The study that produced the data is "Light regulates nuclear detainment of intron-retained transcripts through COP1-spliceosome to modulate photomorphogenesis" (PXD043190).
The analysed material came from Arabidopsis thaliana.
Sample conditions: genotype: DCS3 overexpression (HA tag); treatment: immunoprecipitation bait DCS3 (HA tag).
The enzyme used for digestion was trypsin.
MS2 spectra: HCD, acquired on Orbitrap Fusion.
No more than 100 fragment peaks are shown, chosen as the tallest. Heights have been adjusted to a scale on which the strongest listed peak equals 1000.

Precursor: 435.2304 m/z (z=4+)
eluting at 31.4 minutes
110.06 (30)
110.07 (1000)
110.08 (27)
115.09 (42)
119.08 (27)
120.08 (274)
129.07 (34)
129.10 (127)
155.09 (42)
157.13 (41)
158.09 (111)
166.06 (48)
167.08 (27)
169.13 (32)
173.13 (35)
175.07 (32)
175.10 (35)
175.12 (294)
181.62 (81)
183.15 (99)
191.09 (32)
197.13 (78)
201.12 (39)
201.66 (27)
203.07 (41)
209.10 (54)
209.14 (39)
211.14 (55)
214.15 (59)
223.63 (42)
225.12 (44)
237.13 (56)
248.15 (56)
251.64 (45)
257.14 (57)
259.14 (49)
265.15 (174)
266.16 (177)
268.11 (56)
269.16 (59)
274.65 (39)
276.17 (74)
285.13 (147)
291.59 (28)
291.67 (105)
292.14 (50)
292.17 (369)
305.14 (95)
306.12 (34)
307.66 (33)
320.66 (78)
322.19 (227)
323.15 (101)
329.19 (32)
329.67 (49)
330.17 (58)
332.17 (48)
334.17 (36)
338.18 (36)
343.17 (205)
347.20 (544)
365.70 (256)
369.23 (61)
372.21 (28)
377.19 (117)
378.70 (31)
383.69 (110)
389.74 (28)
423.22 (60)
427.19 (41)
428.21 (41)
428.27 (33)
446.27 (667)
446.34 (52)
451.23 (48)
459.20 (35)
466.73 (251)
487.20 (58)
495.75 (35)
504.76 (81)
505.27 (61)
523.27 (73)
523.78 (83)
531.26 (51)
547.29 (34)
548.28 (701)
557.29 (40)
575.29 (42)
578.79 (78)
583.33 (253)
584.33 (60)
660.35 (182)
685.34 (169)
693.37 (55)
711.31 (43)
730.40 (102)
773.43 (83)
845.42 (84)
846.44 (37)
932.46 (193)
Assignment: HKPTTQISDFHVATR, probability 0.99
Mods: none; Molecular formula: C76H120N24O23; Monoisotopic mass: 1736.8958 Da; Matched intensity: 61%; Bonds covered: 10 of 14; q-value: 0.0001; Organism: Escherichia coli; Observed mass: 1736.892 Da
Ions assigned:
110.07,imm. H
120.08,imm. F
158.09,y1-NH3
175.12,y1
203.07,internal SD
209.14,internal HV-CO
223.63,b4-H2O++
237.13,internal HV
248.15,b2-H2O
257.14,internal FH-CO
259.14,y2-NH3
266.16,b2
274.65,b5-NH3++
276.17,y2
285.13,internal FH
292.17,y5++
338.18,b6-H2O++
347.20,y3
365.70,y6++
423.22,y7++
428.27,y4-H2O
446.27,y4
466.73,y8++
487.20,internal SDFH
495.75,b9-H2O++
504.76,b9++
523.27,y9++
523.78,y9++ isotope
548.28,b5-NH3
578.79,y10-NH3++
583.33,y5
693.37,b6
730.40,y6
845.42,y7
932.46,y8